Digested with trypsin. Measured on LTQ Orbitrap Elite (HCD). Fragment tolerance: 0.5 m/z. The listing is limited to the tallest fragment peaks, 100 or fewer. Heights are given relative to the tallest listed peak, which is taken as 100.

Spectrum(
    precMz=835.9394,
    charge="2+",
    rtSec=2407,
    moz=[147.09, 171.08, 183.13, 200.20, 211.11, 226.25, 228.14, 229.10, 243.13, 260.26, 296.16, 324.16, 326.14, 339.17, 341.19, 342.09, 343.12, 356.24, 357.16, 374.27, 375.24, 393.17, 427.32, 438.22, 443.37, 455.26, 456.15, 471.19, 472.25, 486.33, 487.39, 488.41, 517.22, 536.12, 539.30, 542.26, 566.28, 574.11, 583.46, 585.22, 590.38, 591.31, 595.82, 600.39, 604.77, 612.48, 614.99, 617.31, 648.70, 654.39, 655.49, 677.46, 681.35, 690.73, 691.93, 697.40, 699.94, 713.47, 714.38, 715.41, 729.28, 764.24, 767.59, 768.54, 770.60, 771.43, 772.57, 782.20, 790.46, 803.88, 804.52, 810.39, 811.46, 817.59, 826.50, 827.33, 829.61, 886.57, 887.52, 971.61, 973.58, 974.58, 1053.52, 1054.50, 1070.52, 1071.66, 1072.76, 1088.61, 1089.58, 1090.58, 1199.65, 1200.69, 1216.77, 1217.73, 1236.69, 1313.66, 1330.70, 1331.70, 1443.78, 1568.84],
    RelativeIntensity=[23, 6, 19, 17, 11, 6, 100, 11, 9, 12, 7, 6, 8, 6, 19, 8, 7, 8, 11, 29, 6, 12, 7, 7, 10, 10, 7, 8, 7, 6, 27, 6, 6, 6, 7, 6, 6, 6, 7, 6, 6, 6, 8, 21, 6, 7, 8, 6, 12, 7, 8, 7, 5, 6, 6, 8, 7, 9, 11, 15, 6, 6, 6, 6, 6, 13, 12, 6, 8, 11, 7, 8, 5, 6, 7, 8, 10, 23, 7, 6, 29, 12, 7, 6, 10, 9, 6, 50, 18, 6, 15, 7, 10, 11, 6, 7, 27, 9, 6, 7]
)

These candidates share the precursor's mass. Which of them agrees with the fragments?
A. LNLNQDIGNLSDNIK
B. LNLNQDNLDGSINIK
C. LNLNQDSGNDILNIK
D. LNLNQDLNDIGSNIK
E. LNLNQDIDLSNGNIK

C; LNLNQDSGNDILNIK. b and y ions with a match: 15 for A, 14 for B, 19 for C, 14 for D and 14 for E.

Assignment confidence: very strong
Peaks accounted for:
b2: 228.14
y10: 1088.61
y3: 374.27
y9: 973.58
y12: 1330.70
y4: 487.39
y8: 886.57
y1: 147.09
y5: 600.39
b3: 341.19
y10 13C: 1089.58
a2: 200.20
y11-NH3: 1199.65
y6: 715.41
y9 13C: 974.58
y2: 260.26
y3-NH3: 357.16
b2-NH3: 211.11
y7: 829.61
y11: 1216.77
y10-H2O: 1070.52
b4: 455.26
y2-NH3: 243.13
y12 13C: 1331.70
y13-H2O++: 713.47
y3-H2O: 356.24
y6-H2O: 697.40
b4-NH3: 438.22
a4: 427.32
y11-NH3 13C: 1200.69
y8 13C: 887.52
y12-NH3: 1313.66
b10-H2O: 1053.52
b5-NH3: 566.28
y13: 1443.78
y3 13C: 375.24
b3-NH3: 324.16
y4 13C: 488.41
b6-NH3: 681.35